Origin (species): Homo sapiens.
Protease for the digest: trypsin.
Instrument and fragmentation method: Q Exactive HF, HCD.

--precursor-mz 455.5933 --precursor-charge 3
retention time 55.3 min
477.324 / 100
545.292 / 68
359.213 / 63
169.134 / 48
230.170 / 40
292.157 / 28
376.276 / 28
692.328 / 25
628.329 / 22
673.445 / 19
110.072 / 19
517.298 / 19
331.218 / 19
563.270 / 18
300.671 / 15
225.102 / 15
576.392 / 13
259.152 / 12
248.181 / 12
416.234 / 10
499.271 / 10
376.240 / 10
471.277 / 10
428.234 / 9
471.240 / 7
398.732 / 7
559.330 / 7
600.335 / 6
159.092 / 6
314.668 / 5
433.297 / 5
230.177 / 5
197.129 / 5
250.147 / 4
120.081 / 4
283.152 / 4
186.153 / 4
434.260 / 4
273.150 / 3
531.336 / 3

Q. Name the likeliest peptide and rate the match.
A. (+229.16)-EWM(+15.99)PVTK(+229.16)
ID confidence: high
Could also be: -

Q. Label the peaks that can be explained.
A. imm W (159.09) | int(PV-CO) (169.13) | int(PV) (197.13) | intact tag (230.17) | a1 (331.22) | b1 (359.21) | y1 (376.28) | p-CH4SO³⁺ (434.26) | y2 (477.32) | a2 (517.30) | b2 (545.29) | y3 (576.39) | b3-CH4SO (628.33) | y4 (673.45) | b3 (692.33)

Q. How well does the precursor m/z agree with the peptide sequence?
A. +0.4 ppm, based on a calculated m/z of 455.5931.

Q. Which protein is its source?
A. Small ribosomal subunit protein uS5 (RPS2, P15880), residues 59 to 65.

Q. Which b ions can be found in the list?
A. b1, b2 and b3.

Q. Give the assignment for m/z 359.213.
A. The signal at m/z 359.213 corresponds to b1, namely the first residue (E), charge 1+.